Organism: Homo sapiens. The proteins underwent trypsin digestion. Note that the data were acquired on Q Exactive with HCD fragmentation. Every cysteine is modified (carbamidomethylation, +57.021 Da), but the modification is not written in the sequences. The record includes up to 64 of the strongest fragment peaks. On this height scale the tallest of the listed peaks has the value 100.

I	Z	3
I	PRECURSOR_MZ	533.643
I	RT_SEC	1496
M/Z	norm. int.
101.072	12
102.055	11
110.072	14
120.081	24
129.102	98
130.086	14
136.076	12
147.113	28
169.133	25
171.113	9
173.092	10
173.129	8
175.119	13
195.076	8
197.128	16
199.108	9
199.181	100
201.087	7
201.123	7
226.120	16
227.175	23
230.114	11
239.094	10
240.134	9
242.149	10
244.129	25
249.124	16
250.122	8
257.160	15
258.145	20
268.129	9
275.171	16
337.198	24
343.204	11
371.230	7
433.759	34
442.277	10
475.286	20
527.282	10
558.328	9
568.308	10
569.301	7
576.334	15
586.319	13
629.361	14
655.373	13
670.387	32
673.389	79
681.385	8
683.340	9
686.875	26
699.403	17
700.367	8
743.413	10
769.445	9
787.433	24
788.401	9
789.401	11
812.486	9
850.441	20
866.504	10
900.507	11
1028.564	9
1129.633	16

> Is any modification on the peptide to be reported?
No, there is none to report.

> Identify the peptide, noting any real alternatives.
1. IIDKTQLNPTSLQK: 99%

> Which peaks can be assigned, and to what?
101.072: imm Q, 129.102: y1-18, 130.086: y1-17, 147.113: y1, 171.113: int. PT-28, 173.129: int. SL-28, 199.108: int. PT, 199.181: a2, 201.123: int. SL, 227.175: b2, 230.114: int. TQ, 242.149: int. QL, 244.129: int. DK, 257.160: y2-18, 258.145: y2-17, 275.171: y2, 337.198: y6^2, 371.230: y3-17, 475.286: y4, 527.282: int. PTSLQ, 558.328: y5-18, 576.334: y5, 629.361: y11^2, 655.373: y6-18, 673.389: y6, 681.385: b6-18, 686.875: y12^2, 699.403: b6, 743.413: y13^2, 787.433: y7, 812.486: b7, 900.507: y8, 1028.564: y9

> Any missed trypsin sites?
The enzyme failed to cut after K4, giving a count of 1.

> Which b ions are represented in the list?
b2, b6 and b7.

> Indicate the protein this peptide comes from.
Serine/threonine-protein kinase MARK1 (MARK1, Q9P0L2), residues 90 to 103 (not unique: other genes encoding it, 1).